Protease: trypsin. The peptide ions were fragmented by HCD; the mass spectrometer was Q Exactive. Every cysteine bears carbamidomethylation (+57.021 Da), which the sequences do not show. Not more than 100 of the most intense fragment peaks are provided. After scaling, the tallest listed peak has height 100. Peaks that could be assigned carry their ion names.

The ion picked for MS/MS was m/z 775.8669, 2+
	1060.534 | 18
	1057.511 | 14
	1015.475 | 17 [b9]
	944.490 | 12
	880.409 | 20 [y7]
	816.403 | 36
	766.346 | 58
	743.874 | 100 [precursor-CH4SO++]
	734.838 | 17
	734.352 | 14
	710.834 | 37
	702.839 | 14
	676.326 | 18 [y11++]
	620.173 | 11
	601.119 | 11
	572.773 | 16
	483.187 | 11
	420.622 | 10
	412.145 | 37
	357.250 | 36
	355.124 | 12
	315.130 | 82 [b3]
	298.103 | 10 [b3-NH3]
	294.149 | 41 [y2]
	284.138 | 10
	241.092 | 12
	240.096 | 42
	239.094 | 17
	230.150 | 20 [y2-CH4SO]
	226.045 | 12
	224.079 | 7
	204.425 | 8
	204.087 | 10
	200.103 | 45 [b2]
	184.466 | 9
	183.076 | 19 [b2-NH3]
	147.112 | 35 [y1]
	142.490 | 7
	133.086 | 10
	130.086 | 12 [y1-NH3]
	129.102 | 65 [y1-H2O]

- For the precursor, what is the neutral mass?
  Taking the proton mass 1.00728 off the m/z and then multiplying by 2 gives 1549.719 Da.

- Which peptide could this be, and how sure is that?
  1) AQDLDKTQDELM[Oxidation]K (confidence 99%)

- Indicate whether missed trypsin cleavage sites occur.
  Yes: after K6 (1 in all).